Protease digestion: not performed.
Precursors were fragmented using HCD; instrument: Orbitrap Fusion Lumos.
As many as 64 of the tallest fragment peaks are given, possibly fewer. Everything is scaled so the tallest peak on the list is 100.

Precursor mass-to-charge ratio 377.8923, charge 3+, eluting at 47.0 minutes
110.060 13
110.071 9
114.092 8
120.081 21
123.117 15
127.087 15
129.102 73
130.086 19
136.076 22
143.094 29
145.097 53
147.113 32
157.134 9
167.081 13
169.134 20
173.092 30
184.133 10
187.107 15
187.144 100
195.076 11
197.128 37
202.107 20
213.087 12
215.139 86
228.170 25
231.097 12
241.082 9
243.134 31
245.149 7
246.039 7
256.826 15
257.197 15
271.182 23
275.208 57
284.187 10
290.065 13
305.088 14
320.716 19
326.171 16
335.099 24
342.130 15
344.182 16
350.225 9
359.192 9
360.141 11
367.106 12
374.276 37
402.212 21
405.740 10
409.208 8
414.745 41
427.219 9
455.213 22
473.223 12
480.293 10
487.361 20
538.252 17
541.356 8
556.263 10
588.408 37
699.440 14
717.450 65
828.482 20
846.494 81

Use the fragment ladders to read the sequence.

A neutral mass of 1130.655 Da follows from the precursor at m/z 377.8923 with charge 3+.

Beginning at water plus a proton (19.018), read the y ions from the C-terminus:
y1 147.113: +128.095 = K
y2 275.208: +128.095 = K
y3 374.276: +99.068 = V
y4 487.361: +113.085 = L/I
y5 588.408: +101.047 = T
y6 717.450: +129.042 = E
y7 846.494: +129.044 = E
Going from the last y ion to the whole peptide (MH+): 285.17 = a gap of unknown composition

Combined: [285.17]EETLVKK. These steps give only the mass of each gap. L is written for L/I.

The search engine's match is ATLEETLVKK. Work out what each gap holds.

ATL accounts for the 285.17 gap (calc. 285.169).
The peptide's calculated mass is 1130.655 Da.

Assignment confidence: very strong, 99%
Interpreted peaks: 846.494 y7 | 129.102 y1-H2O | 717.450 y6 | 275.208 y2 | 145.097 a2 | 414.745 y7-H2O^2 | 588.408 y5 | 374.276 y3 | 147.113 y1 | 173.092 b2 | 487.361 y4 | 828.482 y7-H2O | 130.086 y1-NH3 | 326.171 TLE-H2O internal | 344.182 TLE internal | 342.130 EET-H2O internal | 257.197 y2-H2O | 699.440 y6-H2O | 473.223 TLEE internal | 360.141 EET internal | 480.293 y8^2 | 350.225 y6-H2O^2